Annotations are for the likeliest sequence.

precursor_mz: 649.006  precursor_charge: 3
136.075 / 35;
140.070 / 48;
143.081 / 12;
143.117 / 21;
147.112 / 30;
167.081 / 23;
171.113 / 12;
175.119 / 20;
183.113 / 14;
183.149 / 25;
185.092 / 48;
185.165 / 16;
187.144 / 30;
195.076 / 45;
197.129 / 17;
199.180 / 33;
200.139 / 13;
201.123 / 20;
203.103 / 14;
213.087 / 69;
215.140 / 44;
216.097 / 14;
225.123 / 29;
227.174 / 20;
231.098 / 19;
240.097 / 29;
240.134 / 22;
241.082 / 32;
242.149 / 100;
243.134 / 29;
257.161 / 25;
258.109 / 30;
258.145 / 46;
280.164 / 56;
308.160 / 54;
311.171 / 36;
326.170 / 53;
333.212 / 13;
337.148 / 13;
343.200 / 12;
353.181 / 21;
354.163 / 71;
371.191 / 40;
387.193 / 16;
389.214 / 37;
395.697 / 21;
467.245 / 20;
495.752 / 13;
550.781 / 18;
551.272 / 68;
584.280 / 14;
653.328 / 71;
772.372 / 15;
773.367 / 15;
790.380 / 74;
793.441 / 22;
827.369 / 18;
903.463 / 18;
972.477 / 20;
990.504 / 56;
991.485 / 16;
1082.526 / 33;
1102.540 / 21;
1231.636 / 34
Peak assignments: 147.112 y1 | 389.214 y3 | 653.328 y5 | 790.380 y6 | 395.697 y6^2+ | 903.463 y7 | 990.504 y8 | 495.752 y8^2+ | 1231.636 y10 | 231.098 b2 | 257.161 y2-H2O | 258.145 y2-NH3 | 772.372 y6-H2O | 773.367 y6-NH3 | 972.477 y8-H2O | 550.781 y9-H2O^2+ | 551.272 y9-NH3^2+ | 213.087 b2-H2O | 326.170 b3-H2O | 203.103 a2 | 343.200 int TLQ | 353.181 int LQE-H2O | 371.191 int LQE | 136.075 immonium Y
Proposed peptide: ETLQELLQSLHTYNQK
Match confidence: 99%
Next best: none found
PTMs: none
Formula: C85H137N23O29
Backbone bonds with an ion: 8 of 15
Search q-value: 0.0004
Species: Priestia megaterium
Measured neutral mass: 1943.996 Da
Residues whose order the peaks leave open: E1-T2, L3-L6, L7-Q8, T12-Y13, N14-Q15

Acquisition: The sample material stems from Priestia megaterium NBRC 15308 = ATCC 14581. The sample: strain: NBRC 15308 (ATCC 14581). Protease used: trypsin. Spectra from Q Exactive.